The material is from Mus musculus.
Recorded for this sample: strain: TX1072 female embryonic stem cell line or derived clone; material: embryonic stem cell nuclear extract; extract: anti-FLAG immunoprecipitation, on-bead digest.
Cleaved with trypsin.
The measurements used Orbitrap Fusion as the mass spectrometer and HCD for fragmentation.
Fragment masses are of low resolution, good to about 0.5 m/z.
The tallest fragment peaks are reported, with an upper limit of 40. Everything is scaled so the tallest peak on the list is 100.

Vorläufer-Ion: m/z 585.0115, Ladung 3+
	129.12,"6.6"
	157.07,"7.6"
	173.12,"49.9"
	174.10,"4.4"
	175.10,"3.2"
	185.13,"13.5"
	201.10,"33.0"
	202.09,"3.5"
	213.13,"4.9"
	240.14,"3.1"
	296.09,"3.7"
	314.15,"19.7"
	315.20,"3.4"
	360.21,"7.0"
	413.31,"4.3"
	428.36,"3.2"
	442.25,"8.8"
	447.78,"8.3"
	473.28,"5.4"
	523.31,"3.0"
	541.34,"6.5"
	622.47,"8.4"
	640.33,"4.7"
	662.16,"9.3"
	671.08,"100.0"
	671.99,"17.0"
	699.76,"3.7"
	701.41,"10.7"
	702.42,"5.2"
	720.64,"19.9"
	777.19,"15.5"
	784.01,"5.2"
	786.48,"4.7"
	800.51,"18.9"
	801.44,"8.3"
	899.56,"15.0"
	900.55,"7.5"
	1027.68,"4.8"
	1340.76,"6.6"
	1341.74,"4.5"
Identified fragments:
mz,ion
671.08,y12++
173.12,a2
201.10,b2
720.64,y13++
314.15,b3
800.51,y7
777.19,y14++
899.56,y8
701.41,y6
662.16,y12-H2O++
622.47,y11++
801.44,y7 M+1
447.78,y12+++
157.07,y1-H2O
900.55,y8 M+1
360.21,y3
1340.76,y12
473.28,y4
702.42,y6 M+1
1027.68,y9
1341.74,y12 M+1
413.31,b4
Proposed peptides: {"TVIVPSEKVVDLLANR": "99%"}
Mass error: -1.1 ppm | Protein: Rho GTPase-activating protein 21 (Arhgap21, Q6DFV3) | Position in protein: 269-284 | Taxon: Mus musculus | Observed mass: 1752.013 Da | Residues the ladder does not order: T1-V2, S6-E7, D11-L12, A14-R16